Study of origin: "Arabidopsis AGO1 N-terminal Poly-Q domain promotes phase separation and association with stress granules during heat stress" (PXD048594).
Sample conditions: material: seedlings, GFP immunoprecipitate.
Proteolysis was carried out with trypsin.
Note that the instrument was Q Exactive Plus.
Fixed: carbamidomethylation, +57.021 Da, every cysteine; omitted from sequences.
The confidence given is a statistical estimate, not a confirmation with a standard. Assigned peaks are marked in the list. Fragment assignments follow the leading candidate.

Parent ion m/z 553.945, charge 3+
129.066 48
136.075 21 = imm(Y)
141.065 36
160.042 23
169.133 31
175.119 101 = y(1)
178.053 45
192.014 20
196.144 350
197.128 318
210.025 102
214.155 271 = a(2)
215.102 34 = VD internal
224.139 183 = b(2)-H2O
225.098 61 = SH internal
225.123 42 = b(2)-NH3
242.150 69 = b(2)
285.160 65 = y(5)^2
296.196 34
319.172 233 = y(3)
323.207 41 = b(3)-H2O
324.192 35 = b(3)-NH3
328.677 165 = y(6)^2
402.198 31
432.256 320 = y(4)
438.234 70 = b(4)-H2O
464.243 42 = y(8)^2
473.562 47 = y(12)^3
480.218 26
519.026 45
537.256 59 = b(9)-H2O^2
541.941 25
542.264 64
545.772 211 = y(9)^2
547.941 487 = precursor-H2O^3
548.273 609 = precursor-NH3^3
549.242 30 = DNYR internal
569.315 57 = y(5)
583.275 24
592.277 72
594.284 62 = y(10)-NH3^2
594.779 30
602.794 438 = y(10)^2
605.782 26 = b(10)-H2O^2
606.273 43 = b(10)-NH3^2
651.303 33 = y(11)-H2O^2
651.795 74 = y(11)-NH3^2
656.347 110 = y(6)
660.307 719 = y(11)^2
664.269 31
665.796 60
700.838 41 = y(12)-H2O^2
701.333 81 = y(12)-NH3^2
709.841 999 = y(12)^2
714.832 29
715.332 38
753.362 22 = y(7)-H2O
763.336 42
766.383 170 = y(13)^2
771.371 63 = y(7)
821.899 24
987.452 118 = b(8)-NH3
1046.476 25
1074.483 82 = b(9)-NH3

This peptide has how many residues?
Residue count: 14.

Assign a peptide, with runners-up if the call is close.
1. QLVDNYRDSHLGSR (firm, 99%)